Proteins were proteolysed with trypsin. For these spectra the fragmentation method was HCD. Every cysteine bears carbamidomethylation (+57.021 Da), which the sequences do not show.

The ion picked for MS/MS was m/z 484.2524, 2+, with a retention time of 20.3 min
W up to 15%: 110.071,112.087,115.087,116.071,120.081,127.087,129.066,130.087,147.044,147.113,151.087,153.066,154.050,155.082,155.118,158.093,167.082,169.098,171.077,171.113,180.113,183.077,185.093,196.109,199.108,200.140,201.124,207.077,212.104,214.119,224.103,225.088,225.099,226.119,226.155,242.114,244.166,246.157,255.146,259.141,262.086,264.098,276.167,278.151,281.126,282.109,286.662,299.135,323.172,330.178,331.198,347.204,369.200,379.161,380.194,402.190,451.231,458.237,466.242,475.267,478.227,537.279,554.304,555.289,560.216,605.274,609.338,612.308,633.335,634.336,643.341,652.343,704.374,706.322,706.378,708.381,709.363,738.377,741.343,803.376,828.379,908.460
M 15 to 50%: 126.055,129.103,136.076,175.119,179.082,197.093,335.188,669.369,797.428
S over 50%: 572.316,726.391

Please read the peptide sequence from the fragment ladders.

The neutral mass calculated from the precursor m/z 484.2524 and charge 2+ is 966.490 Da.

We read the y series from the C-terminus, starting from water plus a proton (19.018):
y1 175.119: +156.101 = R
y2 276.167: +101.048 = T
y3 347.204: +71.037 = A
y4 475.267: +128.063 = Q
y5 572.316: +97.049 = P
y6 669.369: +97.053 = P
y7 726.391: +57.022 = G
y8 797.428: +71.037 = A
Interval from the last y ion to the full peptide (MH+): 170.07 = Q with the terminal +42.01

b-ion ladder, read starting at the N-terminus, from a single proton (1.007):
b1 171.077: +170.070 = Q with the terminal +42.01
b2 242.114: +71.037 = A
b3 299.135: +57.021 = G

The matching sequence is [+42.0106]-QAGPPQATR, which has a calculated mass of 966.488 Da.

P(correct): 99%
Fragment assignments: y1 = 175.119, y2 = 276.167, y3 = 347.204, y4 = 475.267, y5 = 572.316, y5^2+ = 286.662, y6 = 669.369, y6^2+ = 335.188, y7 = 726.391, y8 = 797.428, b1 = 171.077, b2 = 242.114, b3 = 299.135, y1-17 = 158.093, y2-17 = 259.141, y3-17 = 330.178, y4-17 = 458.237, y5-18 = 554.304, y5-17 = 555.289, y5-17^2+ = 278.151, y6-17 = 652.343, y7-18 = 708.381, y7-17 = 709.363, b2-18 = 224.103, b2-17 = 225.088, b3-18 = 281.126, b3-17 = 282.109, b4-17 = 379.161, a2 = 214.119, internal-GP-28 = 127.087, internal-AG = 129.066, internal-GP = 155.082, internal-PQ = 226.119, internal-PPQ = 323.172, internal-GPPQ = 380.194, immonium R-17 = 112.087